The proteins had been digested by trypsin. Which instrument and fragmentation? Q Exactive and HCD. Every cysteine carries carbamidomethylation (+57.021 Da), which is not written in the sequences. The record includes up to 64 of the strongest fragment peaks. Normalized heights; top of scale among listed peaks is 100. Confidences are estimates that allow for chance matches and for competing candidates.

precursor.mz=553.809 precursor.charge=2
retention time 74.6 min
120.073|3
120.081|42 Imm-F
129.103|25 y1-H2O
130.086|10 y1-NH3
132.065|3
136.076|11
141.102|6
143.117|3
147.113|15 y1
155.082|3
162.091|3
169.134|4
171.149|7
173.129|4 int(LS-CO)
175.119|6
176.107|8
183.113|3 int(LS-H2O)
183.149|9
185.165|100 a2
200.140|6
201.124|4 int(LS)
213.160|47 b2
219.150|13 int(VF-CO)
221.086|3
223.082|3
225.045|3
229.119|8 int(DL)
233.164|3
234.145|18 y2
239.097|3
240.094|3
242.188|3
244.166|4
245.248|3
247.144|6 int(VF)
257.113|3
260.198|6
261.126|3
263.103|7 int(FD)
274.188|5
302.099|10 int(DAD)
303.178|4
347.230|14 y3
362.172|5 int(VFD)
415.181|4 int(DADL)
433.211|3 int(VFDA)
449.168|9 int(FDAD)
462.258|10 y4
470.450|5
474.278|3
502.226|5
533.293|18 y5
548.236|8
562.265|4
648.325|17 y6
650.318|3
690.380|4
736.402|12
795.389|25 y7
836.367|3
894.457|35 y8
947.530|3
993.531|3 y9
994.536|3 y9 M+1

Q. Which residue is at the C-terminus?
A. Lysine [K].

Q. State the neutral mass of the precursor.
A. Result 1105.603 Da; calc: (m/z − 1.00728) × 2.

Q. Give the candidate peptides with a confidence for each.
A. IVVFDADLSK
Confidence: 0.99
Could also be: n/a

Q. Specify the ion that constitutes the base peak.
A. Peak at m/z 185.165, assigned a2: the first 2 residues (IV), charge 1+, minus CO.